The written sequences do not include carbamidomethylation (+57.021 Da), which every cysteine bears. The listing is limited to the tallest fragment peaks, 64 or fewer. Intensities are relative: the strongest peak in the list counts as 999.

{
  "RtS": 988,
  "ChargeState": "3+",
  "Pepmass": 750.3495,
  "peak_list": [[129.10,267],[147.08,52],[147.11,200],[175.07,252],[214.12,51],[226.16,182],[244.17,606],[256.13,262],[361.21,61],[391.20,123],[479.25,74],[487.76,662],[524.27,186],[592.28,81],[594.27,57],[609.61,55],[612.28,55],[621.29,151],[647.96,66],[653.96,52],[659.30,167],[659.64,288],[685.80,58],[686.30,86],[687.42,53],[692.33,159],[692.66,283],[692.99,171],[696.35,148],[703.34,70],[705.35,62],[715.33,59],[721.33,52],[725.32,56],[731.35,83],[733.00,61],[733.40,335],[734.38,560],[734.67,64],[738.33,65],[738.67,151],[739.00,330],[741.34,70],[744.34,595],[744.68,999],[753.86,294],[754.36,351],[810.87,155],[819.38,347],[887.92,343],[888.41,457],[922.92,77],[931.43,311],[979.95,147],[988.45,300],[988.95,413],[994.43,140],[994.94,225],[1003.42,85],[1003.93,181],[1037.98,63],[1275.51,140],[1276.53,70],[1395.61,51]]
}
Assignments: {"y1 +K": 147.11, "y2 +P": 244.17, "y9^2": 487.76, "y13^2": 703.34, "y14^2 +T": 753.86, "y15^2 +M": 819.38, "y16^2 +H": 887.92, "y17^2 +S": 931.43, "y18^2 +N": 988.45, "y18^3": 659.30, "y19^2 +V": 1037.98, "y19^3": 692.33, "b2 +SS": 175.07, "b6": 612.28, "y1-18": 129.10, "y2-18": 226.16, "y15-17^2": 810.87, "y17-17^2": 922.92, "b3-18": 256.13, "b6-18": 594.27, "b19-18^2": 994.43, "a2": 147.08, "parent-18^3": 744.34, "parent-17^3": 744.68, "int. VN": 214.12, "y18^3+i": 659.64, "y19^3+i": 692.66, "y14^2+i": 754.36, "y16^2+i": 888.41, "y18^2+i": 988.95}
Best match: SSVNSHMTQSTDSRQQSGSPK
Posterior probability: 0.99
Formula: C87H145N31O37S
Error: +5.7 ppm
Bonds covered: 10 of 20
Protein's organism: Homo sapiens
Neutral mass: 2248.027 Da
Order not fixed by the main ion series: Q9-D12, S13-S19

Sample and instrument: The sample was obtained from Homo sapiens. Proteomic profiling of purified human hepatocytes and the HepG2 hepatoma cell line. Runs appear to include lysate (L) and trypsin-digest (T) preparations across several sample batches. The sample: method: Q Exactive, LC-MS/MS. Protein cleavage by trypsin. Fragmentation was carried out by HCD.